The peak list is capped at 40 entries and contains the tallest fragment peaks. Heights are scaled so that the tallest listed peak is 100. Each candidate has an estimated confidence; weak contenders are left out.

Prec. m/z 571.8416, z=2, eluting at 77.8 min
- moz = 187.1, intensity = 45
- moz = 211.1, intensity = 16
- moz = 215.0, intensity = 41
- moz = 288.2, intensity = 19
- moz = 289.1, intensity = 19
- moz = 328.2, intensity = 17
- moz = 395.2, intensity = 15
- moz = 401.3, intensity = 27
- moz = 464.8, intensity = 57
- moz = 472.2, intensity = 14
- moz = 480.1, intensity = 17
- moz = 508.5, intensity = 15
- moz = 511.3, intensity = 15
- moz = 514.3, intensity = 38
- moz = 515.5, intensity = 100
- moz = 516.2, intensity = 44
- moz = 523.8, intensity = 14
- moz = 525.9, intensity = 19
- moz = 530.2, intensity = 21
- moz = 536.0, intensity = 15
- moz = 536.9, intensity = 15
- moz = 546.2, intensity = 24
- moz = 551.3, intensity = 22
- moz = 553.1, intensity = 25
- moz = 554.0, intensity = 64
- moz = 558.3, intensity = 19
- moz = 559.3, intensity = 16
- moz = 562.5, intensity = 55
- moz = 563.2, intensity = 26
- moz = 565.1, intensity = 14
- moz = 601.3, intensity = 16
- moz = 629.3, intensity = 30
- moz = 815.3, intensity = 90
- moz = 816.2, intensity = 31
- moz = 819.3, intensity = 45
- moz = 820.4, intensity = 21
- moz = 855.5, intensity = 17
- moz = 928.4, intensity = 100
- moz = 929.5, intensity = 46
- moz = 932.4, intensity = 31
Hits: {"TLIDGELIIR": 0.99}
Precursor error: -1.8 ppm | Intensity explained: 48% | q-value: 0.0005 | Measured neutral mass: 1141.669 Da | Residues the ladder does not order: T1-L2, D4-E6, I9-R10
Fragment matches:
187.1 → a(2)
215.0 → b(2)
288.2 → y(2)
328.2 → b(3)
401.3 → y(3)
464.8 → y(8) 2+
514.3 → y(4)
562.5 → p-H2O 2+
629.3 → b(6)
815.3 → y(7)
816.2 → y(7) 13C
855.5 → b(8)
928.4 → y(8)
929.5 → y(8) 13C

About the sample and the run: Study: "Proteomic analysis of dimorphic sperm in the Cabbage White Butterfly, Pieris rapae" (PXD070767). Taxonomy: Pieris rapae rapae. Sperm from ejaculatory duct separated by panning in PBS with protease inhibitor, pelleted; tryptic peptides on 50 cm PepMap C18, 240 min gradient, Orbitrap Fusion Lumos DDA positive mode, CID MS2; label-free quantification in Proteome Discoverer 2.4. Sample conditions: health: wild-caught adult male. Digest: trypsin. Run on Orbitrap Fusion Lumos, fragmented with CID. Fragments were measured at unit resolution, so match them within 0.5 m/z.